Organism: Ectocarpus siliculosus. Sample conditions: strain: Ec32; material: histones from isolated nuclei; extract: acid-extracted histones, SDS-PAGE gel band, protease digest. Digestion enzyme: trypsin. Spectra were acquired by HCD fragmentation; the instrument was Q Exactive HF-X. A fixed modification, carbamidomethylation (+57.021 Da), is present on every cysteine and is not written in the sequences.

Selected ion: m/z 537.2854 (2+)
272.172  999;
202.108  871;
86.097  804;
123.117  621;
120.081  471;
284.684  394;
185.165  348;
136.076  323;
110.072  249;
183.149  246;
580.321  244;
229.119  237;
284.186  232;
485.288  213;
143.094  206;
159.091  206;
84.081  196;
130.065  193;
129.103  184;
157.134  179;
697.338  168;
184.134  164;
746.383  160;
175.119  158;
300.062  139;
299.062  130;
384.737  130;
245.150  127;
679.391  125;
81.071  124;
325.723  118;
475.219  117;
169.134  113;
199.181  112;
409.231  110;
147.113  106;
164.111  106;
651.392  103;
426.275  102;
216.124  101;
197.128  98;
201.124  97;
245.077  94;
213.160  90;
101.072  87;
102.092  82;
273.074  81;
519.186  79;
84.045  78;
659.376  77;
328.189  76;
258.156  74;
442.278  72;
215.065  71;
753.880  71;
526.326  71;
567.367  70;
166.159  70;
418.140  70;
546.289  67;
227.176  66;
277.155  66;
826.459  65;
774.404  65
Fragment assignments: 175.119 = y1, 272.172 = y2, 746.383 = y6, 229.119 = b2, 328.189 = b3, 201.124 = a2, 475.219 = int PVYD, 86.097 = imm(L/I), 136.076 = imm(Y)
Interpretation: LDVPVYDPR (0.95)
Chemical formula: C49H76N12O15 | Calculated monoisotopic mass: 1072.5553 Da | Error: +0.9 ppm | Bonds covered: 4 of 8 | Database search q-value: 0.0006 | Protein: Ferredoxin (Esi_0044_0103, D8LNE9) | Position in protein: 243-251 | Taxon: Ectocarpus siliculosus | Precursor neutral mass: 1072.556 Da | Order not fixed by the main ion series: L1-D2, P4-D7